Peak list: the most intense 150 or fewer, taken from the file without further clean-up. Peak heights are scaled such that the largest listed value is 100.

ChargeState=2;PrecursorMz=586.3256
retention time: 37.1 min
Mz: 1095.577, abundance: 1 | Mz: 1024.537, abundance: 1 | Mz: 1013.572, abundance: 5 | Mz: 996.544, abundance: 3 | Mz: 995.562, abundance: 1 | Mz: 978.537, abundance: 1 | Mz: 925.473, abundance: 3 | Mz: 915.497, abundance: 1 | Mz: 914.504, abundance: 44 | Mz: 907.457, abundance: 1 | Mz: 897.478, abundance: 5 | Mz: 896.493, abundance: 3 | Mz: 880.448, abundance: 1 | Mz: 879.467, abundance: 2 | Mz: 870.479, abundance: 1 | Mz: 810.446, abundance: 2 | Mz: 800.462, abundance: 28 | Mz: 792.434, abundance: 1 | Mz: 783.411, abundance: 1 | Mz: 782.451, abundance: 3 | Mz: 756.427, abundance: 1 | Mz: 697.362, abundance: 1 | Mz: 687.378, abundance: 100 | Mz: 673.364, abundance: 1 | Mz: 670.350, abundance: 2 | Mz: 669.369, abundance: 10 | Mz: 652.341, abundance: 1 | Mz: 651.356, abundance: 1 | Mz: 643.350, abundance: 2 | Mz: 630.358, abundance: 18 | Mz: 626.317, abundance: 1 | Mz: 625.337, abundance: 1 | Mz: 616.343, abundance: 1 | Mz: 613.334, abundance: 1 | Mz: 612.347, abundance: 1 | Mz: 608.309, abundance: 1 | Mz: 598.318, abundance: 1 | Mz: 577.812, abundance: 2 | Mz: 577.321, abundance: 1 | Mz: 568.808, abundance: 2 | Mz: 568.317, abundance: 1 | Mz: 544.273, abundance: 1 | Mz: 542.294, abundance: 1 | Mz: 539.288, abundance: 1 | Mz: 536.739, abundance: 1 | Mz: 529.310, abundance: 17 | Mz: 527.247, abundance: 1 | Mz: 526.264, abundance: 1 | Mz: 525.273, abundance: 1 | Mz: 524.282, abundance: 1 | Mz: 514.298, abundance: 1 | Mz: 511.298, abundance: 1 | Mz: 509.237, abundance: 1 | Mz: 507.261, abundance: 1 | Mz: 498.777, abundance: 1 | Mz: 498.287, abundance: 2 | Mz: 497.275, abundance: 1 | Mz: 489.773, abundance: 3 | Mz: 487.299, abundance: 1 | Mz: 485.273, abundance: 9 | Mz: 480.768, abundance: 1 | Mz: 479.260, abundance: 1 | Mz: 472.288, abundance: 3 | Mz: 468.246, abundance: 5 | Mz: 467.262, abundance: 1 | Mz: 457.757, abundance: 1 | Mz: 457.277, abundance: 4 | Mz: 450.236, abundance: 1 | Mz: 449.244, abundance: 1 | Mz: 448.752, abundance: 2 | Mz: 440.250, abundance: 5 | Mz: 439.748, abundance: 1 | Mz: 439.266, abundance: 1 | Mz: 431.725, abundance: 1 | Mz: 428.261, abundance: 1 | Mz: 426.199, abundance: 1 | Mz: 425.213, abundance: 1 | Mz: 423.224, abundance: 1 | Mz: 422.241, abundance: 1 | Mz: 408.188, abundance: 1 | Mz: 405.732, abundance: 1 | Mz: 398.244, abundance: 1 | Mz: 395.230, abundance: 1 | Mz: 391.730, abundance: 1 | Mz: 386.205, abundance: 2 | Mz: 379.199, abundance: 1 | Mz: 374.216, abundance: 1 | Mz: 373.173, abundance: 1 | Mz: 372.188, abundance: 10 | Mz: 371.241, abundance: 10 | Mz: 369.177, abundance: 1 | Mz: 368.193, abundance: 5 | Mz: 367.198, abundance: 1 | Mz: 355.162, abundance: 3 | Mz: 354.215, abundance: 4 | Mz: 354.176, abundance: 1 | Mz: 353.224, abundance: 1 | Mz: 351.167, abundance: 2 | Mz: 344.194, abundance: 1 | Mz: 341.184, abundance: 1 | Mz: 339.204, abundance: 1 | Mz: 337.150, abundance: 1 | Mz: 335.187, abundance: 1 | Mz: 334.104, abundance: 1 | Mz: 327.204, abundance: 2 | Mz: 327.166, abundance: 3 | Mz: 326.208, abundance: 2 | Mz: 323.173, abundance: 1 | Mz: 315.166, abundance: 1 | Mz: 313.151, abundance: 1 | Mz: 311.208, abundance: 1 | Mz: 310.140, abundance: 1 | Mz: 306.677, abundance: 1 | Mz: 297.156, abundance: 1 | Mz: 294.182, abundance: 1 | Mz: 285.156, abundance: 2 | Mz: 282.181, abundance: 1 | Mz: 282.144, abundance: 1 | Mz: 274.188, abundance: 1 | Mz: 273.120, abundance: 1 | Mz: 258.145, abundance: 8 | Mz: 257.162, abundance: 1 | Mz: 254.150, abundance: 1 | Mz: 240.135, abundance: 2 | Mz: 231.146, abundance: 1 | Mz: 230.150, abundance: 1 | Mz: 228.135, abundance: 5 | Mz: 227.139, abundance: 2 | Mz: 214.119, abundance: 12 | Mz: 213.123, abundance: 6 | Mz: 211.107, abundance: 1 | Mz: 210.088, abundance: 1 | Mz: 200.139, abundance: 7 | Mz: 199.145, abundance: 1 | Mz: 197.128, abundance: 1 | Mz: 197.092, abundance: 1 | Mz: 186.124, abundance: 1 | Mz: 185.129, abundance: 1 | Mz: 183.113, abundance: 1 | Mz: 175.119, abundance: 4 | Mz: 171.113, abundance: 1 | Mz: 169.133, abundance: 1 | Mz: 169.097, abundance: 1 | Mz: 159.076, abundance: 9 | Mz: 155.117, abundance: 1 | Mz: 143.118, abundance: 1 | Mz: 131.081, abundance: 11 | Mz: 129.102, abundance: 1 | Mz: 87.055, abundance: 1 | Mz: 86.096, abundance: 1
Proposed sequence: SAVNLGTGTPVR
Posterior probability: 99%
Modifications: none
Calculated monoisotopic mass: 1170.6357 Da
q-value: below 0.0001
Species: Pisum sativum
Order not fixed by the main ion series: S1-A2
Explained peaks:
y7	687.38
y9	914.50
y8	800.46
y6	630.36
y5	529.31
int. VN	214.12
a2	131.08
b4	372.19
y7-H2O	669.37
y3	371.24
b2	159.08
b5	485.27
b3	258.15
int. NL-CO	200.14
y9-NH3	897.48
y10	1013.57
int. NL	228.14
b5-NH3	468.25
y1	175.12
y3-NH3	354.22
a5	457.28
y4	472.29
y9-H2O	896.49
b4-NH3	355.16
y8-H2O	782.45
y10-NH3	996.54
int. AVN	285.16
int. VNL	327.20
p-NH3++	577.81
int. NLGT	386.21
y9-H2O++	448.75
y7-NH3	670.35
b3-H2O	240.14
y10-H2O++	498.29
p-H2O++	577.32
b6-NH3	525.27
y8-H2O++	391.73
b5-H2O	467.26
y6-H2O	612.35
b7-NH3	626.32
int. VN-CO	186.12
y5-H2O	511.30
b7-H2O	625.34
y7++	344.19
b4-H2O	354.18
y10-NH3++	498.78
y9-NH3++	449.24
int. AV-CO	143.12
b6	542.29
N immonium	87.06
a3	230.15
L/I immonium	86.10
int. AV	171.11
y7-H2O++	335.19
y2-NH3	257.16
int. PV	197.13
y9++	457.76
a6	514.30
b10-H2O	880.45
y10-H2O	995.56
int. PV-CO	169.13
y2	274.19
b6-H2O	524.28
y6-H2O++	306.68
y6-NH3	613.33

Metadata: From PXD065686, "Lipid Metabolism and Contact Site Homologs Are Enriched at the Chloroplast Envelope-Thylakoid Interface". Source organism: Lathyrus oleraceus. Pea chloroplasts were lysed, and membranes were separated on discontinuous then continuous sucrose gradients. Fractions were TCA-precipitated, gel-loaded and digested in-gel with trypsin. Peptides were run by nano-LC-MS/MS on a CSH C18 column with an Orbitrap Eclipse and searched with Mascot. Experimental condition: material: chloroplast membrane fraction; extract: sucrose gradient membrane fraction, in-gel tryptic digest. Proteolysis was carried out with trypsin. Spectrometer: Orbitrap Eclipse.